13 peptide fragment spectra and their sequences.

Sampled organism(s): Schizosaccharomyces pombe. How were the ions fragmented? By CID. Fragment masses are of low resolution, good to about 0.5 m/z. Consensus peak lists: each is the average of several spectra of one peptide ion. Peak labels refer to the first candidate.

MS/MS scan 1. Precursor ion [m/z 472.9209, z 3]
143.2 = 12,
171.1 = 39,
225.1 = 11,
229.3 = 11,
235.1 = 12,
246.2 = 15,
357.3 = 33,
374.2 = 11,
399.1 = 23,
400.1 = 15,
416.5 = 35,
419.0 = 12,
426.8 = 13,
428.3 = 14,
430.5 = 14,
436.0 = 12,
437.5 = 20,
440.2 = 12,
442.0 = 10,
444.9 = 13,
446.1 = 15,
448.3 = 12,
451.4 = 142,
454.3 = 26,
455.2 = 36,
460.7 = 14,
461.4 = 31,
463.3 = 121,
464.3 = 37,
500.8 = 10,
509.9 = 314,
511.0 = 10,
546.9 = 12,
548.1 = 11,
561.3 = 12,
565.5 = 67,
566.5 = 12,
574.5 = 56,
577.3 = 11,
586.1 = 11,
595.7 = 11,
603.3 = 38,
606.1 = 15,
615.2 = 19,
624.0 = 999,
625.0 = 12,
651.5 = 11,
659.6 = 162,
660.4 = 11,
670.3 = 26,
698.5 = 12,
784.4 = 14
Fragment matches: 357.3 [y3 +LPK], 670.3 [y6 +PSE], 461.4 [y8++ +HN], 509.9 [y9++ +P], 574.5 [y10++ +E], 624.0 [y11++ +V], 416.5 [y11+++], 659.6 [y12++ +A], 171.1 [b2 +VA], 399.1 [b4 +VE]
Peptide call: VAVEPHNPSELPK (firm, 99%)

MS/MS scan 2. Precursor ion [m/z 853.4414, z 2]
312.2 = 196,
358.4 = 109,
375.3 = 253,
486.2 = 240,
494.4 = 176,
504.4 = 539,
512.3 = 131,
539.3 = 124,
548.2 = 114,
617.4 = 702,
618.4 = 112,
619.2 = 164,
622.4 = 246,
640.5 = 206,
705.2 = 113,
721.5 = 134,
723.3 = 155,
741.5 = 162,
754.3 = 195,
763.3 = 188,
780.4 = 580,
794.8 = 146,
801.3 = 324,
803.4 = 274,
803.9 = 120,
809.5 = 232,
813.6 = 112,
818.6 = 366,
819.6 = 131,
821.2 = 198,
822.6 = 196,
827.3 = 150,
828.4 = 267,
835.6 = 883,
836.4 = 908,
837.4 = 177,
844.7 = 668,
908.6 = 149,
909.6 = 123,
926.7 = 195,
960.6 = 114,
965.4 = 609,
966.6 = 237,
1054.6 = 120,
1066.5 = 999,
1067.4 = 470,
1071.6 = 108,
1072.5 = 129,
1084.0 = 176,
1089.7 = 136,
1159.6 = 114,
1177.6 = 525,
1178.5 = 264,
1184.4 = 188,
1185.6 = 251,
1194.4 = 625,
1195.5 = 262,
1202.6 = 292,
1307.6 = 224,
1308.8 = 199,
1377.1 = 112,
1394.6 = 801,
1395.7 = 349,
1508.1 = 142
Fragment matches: 375.3 [y3 +NNK], 504.4 [y4 +E], 617.4 [y5 +I], 780.4 [y6 +Y], 965.4 [y8 +NA], 1066.5 [y9 +T], 1194.4 [y10 +Q], 1307.6 [y11 +L], 1394.6 [y12 +S], 754.3 [y13++ +I], 312.2 [b3 +TPI], 512.3 [b5 +SL], 640.5 [b6 +Q], 741.5 [b7 +T], 1089.7 [b10 +NAY], 1202.6 [b11 +I], 486.2 [y4-H2O], 763.3 [y6-NH3], 494.4 [b5-H2O], 622.4 [b6-H2O], 723.3 [b7-H2O], 908.6 [b9-H2O], 1071.6 [b10-H2O], 1072.5 [b10-NH3], 1185.6 [b11-NH3], 844.7 [prec-H2O++], 618.4 [y5 isotope], 966.6 [y8 isotope], 1067.4 [y9 isotope], 1195.5 [y10 isotope], 1395.7 [y12 isotope]
Peptide call: TPISLQTNAYIENNK (firm, 99%)

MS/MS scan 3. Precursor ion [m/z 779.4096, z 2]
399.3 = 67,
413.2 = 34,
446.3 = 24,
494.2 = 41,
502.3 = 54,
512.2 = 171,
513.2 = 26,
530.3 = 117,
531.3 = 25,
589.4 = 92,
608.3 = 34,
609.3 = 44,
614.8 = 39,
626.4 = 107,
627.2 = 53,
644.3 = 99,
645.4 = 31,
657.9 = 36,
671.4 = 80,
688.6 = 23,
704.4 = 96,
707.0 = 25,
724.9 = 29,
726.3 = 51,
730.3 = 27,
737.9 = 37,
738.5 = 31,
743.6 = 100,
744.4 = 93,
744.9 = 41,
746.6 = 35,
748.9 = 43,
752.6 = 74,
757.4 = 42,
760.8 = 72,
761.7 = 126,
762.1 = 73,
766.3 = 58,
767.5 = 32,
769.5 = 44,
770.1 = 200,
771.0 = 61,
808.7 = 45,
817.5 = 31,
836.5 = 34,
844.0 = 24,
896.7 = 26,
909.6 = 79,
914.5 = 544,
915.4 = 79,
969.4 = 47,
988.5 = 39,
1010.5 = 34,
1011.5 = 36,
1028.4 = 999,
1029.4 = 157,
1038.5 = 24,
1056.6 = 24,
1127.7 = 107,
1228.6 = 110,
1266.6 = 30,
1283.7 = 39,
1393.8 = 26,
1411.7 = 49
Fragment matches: 589.4 [y5], 704.4 [y6 +D], 817.5 [y7 +I], 914.5 [y8 +P], 1028.4 [y9 +N], 1127.7 [y10 +V], 1228.6 [y11 +T], 614.8 [y11++], 671.4 [y12++ +I], 530.3 [b5], 644.3 [b6 +N], 969.4 [b9 +PID], 1056.6 [b10 +S], 1283.7 [b12 +NL], 1411.7 [b13 +Q], 1010.5 [y9-H2O], 1011.5 [y9-NH3], 413.2 [b4-H2O], 512.2 [b5-H2O], 626.4 [b6-H2O], 836.5 [b8-H2O], 1038.5 [b10-H2O], 1266.6 [b12-NH3], 1393.8 [b13-H2O], 513.2 [b5-H2O isotope], 531.3 [b5 isotope], 645.4 [b6 isotope], 915.4 [y8 isotope], 1029.4 [y9 isotope]
Peptide call: TDITVNPIDSNLQK (firm, 99%)

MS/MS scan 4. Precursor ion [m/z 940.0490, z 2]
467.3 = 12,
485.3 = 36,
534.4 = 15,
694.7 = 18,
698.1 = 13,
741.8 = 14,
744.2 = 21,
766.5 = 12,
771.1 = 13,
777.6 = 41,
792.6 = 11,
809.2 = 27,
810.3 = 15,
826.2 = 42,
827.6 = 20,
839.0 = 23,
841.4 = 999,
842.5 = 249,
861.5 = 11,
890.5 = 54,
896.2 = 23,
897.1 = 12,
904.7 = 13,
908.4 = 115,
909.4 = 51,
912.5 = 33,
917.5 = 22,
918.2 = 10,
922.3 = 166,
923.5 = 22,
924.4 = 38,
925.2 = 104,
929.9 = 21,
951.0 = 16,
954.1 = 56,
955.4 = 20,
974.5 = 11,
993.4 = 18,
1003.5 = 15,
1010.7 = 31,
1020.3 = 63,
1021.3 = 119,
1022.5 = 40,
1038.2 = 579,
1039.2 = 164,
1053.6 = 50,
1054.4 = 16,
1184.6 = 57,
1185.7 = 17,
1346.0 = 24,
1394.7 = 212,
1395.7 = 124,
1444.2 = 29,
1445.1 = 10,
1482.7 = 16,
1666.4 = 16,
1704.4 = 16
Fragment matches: 744.2 [y6], 841.4 [y7 +P], 1053.6 [y9 +VI], 1184.6 [y10 +M], 1394.7 [y12 +PI], 890.5 [y16++], 485.3 [b5], 826.2 [b8 +PIM], 925.2 [b9 +V], 1038.2 [b10 +I], 809.2 [b8-NH3], 908.4 [b9-NH3], 1020.3 [b10-H2O], 1021.3 [b10-NH3], 810.3 [b8-NH3 isotope], 842.5 [y7 isotope], 909.4 [b9-NH3 isotope], 1039.2 [b10 isotope], 1054.4 [y9 isotope], 1185.7 [y10 isotope], 1395.7 [y12 isotope]
Peptide call: VINASPIMVIPPLVLM(ox)R (firm, 99%)

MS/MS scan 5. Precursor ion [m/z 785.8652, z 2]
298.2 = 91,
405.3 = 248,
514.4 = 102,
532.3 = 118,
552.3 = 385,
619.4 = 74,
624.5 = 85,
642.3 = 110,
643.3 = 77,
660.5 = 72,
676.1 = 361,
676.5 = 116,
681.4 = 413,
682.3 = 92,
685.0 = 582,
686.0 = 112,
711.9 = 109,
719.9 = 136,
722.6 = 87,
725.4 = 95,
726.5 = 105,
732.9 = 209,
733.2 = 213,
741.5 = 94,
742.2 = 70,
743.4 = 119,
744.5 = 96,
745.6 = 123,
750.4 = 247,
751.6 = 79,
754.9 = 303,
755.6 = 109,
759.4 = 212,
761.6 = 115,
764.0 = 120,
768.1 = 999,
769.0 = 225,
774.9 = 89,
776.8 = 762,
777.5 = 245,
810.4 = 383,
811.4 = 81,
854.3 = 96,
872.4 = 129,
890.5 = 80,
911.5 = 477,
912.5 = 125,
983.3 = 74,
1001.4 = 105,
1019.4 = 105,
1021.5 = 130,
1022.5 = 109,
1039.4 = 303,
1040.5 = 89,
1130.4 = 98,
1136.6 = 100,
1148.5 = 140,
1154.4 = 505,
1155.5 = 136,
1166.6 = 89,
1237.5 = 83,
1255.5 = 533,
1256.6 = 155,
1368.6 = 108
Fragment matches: 405.3 [y3 +TER], 552.3 [y4 +F], 681.4 [y5 +E], 810.4 [y6 +E], 911.5 [y7 +T], 1039.4 [y8 +Q], 1154.4 [y9 +D], 1255.5 [y10 +T], 1368.6 [y11 +L], 685.0 [y11++], 532.3 [b5], 660.5 [b6 +Q], 890.5 [b8 +TE], 1019.4 [b9 +E], 1166.6 [b10 +F], 1021.5 [y8-H2O], 1136.6 [y9-H2O], 1237.5 [y10-H2O], 619.4 [y10-H2O++], 298.2 [b3-H2O], 514.4 [b5-H2O], 642.3 [b6-H2O], 743.4 [b7-H2O], 872.4 [b8-H2O], 1001.4 [b9-H2O], 1148.5 [b10-H2O], 776.8 [prec-H2O++], 682.3 [y5 isotope], 811.4 [y6 isotope], 912.5 [y7 isotope], 1040.5 [y8 isotope], 1155.5 [y9 isotope], 1256.6 [y10 isotope]
Peptide call: TTLTDQTEEFTER (firm, 99%)

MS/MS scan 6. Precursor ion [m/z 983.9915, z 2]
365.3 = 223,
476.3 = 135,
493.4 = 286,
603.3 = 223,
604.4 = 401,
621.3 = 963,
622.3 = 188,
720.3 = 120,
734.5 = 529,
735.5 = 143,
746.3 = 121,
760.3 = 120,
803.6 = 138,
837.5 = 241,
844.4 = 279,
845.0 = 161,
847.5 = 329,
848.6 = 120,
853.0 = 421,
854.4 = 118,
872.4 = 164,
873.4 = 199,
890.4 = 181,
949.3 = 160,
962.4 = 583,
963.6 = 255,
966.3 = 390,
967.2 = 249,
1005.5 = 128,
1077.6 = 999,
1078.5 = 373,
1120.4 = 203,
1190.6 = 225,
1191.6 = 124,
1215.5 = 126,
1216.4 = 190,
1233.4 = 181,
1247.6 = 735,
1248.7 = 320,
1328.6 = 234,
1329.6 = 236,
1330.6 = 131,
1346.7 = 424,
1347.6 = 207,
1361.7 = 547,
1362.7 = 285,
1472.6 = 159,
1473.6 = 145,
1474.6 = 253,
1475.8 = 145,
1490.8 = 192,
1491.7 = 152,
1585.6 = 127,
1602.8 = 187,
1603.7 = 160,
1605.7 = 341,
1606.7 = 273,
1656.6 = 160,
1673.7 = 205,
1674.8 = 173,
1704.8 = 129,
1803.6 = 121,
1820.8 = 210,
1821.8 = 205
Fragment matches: 365.3 [y3 +AFK], 493.4 [y4 +Q], 621.3 [y5 +Q], 734.5 [y6 +I], 847.5 [y7 +L], 962.4 [y8 +D], 1077.6 [y9 +D], 1190.6 [y10 +L], 1247.6 [y11 +G], 1361.7 [y12 +N], 1490.8 [y13 +E], 1605.7 [y14 +D], 803.6 [y14++], 1704.8 [y15 +V], 853.0 [y15++], 720.3 [b6], 890.4 [b8 +GL], 1005.5 [b9 +D], 1120.4 [b10 +D], 1233.4 [b11 +L], 1346.7 [b12 +I], 1474.6 [b13 +Q], 1602.8 [b14 +Q], 1673.7 [b15 +A], 1820.8 [b16 +F], 476.3 [y4-NH3], 603.3 [y5-H2O], 760.3 [b7-NH3], 872.4 [b8-H2O], 873.4 [b8-NH3], 1215.5 [b11-H2O], 1216.4 [b11-NH3], 1328.6 [b12-H2O], 1329.6 [b12-NH3], 1585.6 [b14-NH3], 622.3 [y5 isotope], 735.5 [y6 isotope], 848.6 [y7 isotope], 963.6 [y8 isotope], 1078.5 [y9 isotope], 1191.6 [y10 isotope], 1248.7 [y11 isotope], 1330.6 [b12-NH3 isotope], 1347.6 [b12 isotope], 1362.7 [y12 isotope], 1491.7 [y13 isotope], 1603.7 [b14 isotope], 1606.7 [y14 isotope], 1674.8 [b15 isotope], 1821.8 [b16 isotope]
Peptide call: YVVDENGLDDLIQQAFK (firm, 99%)

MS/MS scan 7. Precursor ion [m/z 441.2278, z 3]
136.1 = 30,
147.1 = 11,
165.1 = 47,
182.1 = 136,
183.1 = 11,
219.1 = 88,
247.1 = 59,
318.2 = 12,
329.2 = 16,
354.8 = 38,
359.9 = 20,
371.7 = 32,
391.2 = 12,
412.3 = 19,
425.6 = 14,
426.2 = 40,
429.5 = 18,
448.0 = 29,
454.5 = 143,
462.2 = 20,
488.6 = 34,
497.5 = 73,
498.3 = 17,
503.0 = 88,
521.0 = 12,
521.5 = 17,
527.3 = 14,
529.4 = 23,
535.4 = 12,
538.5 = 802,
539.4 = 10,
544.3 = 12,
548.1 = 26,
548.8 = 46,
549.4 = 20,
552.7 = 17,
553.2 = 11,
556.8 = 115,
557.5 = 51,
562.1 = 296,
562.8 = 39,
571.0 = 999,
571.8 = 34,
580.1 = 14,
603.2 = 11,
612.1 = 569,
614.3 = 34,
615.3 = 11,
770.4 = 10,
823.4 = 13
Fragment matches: 182.1 [y1 +Y], 614.3 [y5], 454.5 [y7++ +HR], 503.0 [y8++ +P], 538.5 [y9++ +A], 612.1 [y10++ +F], 247.1 [b2 +VF], 354.8 [b6++], 497.5 [b9++ +PST], 571.0 [b10++ +F], 529.4 [y9-H2O++], 562.1 [b10-H2O++], 219.1 [a2], 136.1 [immonium Y], 615.3 [y5 isotope]
Peptide call: VFAPHRPSTFY (firm, 99%)

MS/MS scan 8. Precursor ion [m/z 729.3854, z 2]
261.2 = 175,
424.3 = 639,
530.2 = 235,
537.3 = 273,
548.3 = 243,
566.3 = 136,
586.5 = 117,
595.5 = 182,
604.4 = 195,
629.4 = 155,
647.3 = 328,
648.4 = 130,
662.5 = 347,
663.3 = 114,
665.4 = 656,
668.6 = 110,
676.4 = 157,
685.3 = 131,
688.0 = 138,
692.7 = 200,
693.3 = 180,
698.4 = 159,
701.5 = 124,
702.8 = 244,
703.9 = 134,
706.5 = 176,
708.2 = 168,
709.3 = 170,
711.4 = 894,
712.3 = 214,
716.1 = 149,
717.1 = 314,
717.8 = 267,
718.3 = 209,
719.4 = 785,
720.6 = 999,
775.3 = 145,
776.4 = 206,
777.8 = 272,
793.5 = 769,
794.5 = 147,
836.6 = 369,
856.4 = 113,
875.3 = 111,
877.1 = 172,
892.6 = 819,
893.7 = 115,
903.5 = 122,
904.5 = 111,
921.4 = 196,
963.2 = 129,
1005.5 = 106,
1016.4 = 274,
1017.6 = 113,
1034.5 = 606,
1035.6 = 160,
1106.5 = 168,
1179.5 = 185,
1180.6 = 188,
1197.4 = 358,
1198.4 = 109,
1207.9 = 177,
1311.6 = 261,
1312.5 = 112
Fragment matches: 261.2 [y2 +NK], 424.3 [y3 +Y], 537.3 [y4 +I], 793.5 [y6 +QQ], 892.6 [y7 +V], 1005.5 [y8 +L], 604.4 [y10++ +TT], 566.3 [b5], 921.4 [b8 +VQQ], 1034.5 [b9 +I], 1311.6 [b11 +YN], 548.3 [b5-H2O], 903.5 [b8-H2O], 1180.6 [b10-NH3], 647.3 [y5-H2O or b6-H2O], 665.4 [y5 or b6], 776.4 [b7-NH3 or y6-NH3], 720.6 [prec-H2O++], 794.5 [y6 isotope], 893.7 [y7 isotope], 1035.6 [b9 isotope], 1312.5 [b11 isotope]
Peptide call: SYTTLVQQIYNK (firm, 99%)

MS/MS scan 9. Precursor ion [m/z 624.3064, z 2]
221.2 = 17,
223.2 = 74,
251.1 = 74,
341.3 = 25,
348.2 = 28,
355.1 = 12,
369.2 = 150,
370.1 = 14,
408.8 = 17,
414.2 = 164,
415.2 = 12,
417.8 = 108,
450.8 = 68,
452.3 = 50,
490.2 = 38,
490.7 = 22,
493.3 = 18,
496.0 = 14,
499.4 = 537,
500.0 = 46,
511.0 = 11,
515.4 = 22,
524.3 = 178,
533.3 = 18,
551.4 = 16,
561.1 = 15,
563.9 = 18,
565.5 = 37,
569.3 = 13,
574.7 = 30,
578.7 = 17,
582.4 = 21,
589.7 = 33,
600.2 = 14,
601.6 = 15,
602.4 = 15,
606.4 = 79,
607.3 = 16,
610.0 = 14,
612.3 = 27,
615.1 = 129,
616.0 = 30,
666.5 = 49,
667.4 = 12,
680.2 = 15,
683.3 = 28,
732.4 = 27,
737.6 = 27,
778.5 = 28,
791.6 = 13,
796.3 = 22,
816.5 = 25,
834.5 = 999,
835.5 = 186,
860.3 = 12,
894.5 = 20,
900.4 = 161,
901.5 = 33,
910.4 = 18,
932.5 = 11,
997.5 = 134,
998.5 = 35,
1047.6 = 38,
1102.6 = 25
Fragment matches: 452.3 [y3 +NYR], 565.5 [y4 +I], 666.5 [y5 +T], 369.2 [y6++ +A], 834.5 [y7 +P], 417.8 [y7++], 997.5 [y8 +Y], 499.4 [y8++], 251.1 [b2 +SY], 414.2 [b3 +Y], 582.4 [b5 +PA], 683.3 [b6 +T], 796.3 [b7 +I], 816.5 [y7-H2O], 778.5 [b7-H2O], 223.2 [a2], 615.1 [prec-H2O++], 415.2 [b3 isotope], 667.4 [y5 isotope], 835.5 [y7 isotope], 998.5 [y8 isotope]
Peptide call: SYYPATINYR (firm, 99%)

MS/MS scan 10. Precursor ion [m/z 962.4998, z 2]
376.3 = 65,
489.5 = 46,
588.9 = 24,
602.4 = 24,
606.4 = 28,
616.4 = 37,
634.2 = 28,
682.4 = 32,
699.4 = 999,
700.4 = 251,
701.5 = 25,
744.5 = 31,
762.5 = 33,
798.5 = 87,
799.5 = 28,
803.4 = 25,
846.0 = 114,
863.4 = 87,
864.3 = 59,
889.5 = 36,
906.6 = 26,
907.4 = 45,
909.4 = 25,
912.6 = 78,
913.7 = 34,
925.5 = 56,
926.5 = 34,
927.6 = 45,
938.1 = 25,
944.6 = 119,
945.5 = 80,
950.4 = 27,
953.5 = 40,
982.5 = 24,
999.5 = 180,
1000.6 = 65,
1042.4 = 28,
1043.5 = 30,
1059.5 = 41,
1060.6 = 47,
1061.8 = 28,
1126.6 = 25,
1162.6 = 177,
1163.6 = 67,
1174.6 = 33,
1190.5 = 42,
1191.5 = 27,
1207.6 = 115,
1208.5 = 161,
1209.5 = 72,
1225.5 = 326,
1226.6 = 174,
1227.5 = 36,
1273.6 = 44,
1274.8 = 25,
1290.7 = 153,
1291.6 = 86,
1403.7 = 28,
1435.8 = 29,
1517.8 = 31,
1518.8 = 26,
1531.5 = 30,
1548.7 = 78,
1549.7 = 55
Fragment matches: 376.3 [y3 +NSR], 602.4 [y5 +LI], 699.4 [y6 +P], 798.5 [y7 +V], 912.6 [y8 +N], 999.5 [y9 +S], 1162.6 [y10 +Y], 1290.7 [y11 +Q], 1403.7 [y12 +I], 1517.8 [y14 +GG], 634.2 [b7], 762.5 [b8 +Q], 925.5 [b9 +Y], 1126.6 [b11 +SN], 1225.5 [b12 +V], 1435.8 [b14 +PL], 1548.7 [b15 +I], 682.4 [y6-NH3], 982.5 [y9-NH3], 1273.6 [y11-NH3], 616.4 [b7-H2O], 744.5 [b8-H2O], 907.4 [b9-H2O], 1207.6 [b12-H2O], 1208.5 [b12-NH3], 606.4 [a7], 953.5 [prec-H2O++], 700.4 [y6 isotope], 799.5 [y7 isotope], 913.7 [y8 isotope], 926.5 [b9 isotope], 1000.6 [y9 isotope], 1163.6 [y10 isotope], 1209.5 [b12-NH3 isotope], 1226.6 [b12 isotope], 1291.6 [y11 isotope], 1518.8 [y14 isotope], 1549.7 [b15 isotope]
Peptide call: YGVSGGIQYSNVPLINSR (firm, 99%)

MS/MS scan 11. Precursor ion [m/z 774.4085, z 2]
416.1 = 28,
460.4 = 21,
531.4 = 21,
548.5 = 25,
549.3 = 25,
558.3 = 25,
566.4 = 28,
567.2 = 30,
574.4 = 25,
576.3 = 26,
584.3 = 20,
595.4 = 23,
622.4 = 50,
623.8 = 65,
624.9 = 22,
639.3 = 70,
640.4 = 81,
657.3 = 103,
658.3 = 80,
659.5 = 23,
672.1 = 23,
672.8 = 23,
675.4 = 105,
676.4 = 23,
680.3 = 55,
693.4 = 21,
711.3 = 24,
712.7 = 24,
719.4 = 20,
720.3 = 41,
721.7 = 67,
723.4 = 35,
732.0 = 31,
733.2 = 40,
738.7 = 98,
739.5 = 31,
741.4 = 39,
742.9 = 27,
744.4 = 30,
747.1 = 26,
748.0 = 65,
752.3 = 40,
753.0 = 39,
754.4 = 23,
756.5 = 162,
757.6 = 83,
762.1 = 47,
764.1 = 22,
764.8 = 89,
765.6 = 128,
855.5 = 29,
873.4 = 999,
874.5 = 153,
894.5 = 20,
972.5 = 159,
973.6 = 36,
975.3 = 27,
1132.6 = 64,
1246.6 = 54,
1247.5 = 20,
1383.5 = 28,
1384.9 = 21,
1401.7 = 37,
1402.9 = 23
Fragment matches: 460.4 [y4], 574.4 [y5 +N], 972.5 [y9], 1132.6 [y10 +C(cam)], 1246.6 [y11 +N], 623.8 [y11++], 576.3 [b5], 1401.7 [b13], 657.3 [b6-H2O], 754.4 [b7-H2O], 744.4 [a7], 675.4 [y6 or b6], 873.4 [y8 or b8], 765.6 [prec-H2O++], 973.6 [y9 isotope], 1247.5 [y11 isotope]
Peptide call: STINC(cam)VPTTNSLLK (firm, 99%)

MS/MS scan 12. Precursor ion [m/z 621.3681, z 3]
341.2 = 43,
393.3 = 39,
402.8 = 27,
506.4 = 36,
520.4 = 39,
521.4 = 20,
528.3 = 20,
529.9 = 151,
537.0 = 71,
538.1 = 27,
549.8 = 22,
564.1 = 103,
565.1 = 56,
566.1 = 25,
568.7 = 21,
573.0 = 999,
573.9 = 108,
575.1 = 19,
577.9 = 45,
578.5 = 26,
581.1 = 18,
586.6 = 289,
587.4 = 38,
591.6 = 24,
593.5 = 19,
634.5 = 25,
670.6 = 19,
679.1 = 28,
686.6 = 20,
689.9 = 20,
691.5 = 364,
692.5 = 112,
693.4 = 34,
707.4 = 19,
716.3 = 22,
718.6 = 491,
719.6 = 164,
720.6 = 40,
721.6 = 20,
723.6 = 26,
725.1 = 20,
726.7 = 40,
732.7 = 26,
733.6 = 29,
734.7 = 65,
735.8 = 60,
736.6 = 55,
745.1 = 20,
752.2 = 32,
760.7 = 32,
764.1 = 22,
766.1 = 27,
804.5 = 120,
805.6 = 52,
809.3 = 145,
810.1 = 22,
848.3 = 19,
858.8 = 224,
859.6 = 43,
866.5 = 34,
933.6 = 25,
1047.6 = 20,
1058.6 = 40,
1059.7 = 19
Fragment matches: 393.3 [y3 +FVK], 506.4 [y4 +I], 634.5 [y5 +Q], 691.5 [y6 +G], 804.5 [y7 +L], 933.6 [y8 +E], 1047.6 [y9 +N], 573.0 [y10++ +P], 764.1 [y14++], 520.4 [b5], 718.6 [b7 +VV], 1058.6 [b10 +PNE], 529.9 [b10++], 586.6 [b11++ +L], 679.1 [b13++ +GQ], 809.3 [b15++ +IF], 858.8 [b16++ +V], 564.1 [y10-H2O++], 692.5 [y6 isotope], 719.6 [b7 isotope], 805.6 [y7 isotope], 1059.7 [b10 isotope]
Peptide call: VVHIAVVPNELGQIFVK (firm, 99%)

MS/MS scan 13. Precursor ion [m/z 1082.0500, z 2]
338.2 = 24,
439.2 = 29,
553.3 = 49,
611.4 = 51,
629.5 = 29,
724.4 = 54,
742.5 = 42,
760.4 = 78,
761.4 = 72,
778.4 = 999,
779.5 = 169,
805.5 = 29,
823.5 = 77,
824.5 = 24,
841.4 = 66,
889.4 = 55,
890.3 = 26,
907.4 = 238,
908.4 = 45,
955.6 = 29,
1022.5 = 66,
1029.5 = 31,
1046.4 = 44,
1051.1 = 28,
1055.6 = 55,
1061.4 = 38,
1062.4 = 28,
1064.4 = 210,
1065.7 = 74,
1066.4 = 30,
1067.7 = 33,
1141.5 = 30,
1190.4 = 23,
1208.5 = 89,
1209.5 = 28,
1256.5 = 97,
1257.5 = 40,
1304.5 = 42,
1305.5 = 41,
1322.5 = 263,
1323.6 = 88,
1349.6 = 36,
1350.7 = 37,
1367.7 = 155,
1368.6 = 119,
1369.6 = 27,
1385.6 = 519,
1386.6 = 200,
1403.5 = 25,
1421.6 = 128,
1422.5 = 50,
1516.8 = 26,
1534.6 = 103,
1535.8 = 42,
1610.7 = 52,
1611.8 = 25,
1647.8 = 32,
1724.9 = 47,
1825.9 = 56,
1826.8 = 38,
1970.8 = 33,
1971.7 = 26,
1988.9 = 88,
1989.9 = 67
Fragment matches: 338.2 [y2 +YR], 439.2 [y3 +T], 553.3 [y4 +N], 778.4 [y6 +PQ], 907.4 [y7 +E], 1022.5 [y8 +D], 1208.5 [y10 +EG], 1322.5 [y11 +N], 1421.6 [y12 +V], 1534.6 [y13 +I], 1647.8 [y14 +I], 742.5 [b7], 841.4 [b8 +V], 955.6 [b9 +N], 1141.5 [b11 +EG], 1256.5 [b12 +D], 1385.6 [b13 +E], 1610.7 [b15 +PQ], 1724.9 [b16 +N], 1825.9 [b17 +T], 1988.9 [b18 +Y], 760.4 [y6-H2O], 889.4 [y7-H2O], 1061.4 [y9-H2O], 1190.4 [y10-H2O], 1304.5 [y11-H2O], 1403.5 [y12-H2O], 1516.8 [y13-H2O], 611.4 [b6-H2O], 724.4 [b7-H2O], 823.5 [b8-H2O], 1067.7 [b10-NH3], 1367.7 [b13-H2O], 779.5 [y6 isotope], 824.5 [b8-H2O isotope], 908.4 [y7 isotope], 1209.5 [y10 isotope], 1257.5 [b12 isotope], 1323.6 [y11 isotope], 1386.6 [b13 isotope], 1422.5 [y12 isotope], 1611.8 [b15 isotope], 1826.8 [b17 isotope], 1989.9 [b18 isotope]
Peptide call: TLTSLIIVNEGDEPQNTYR (firm, 99%)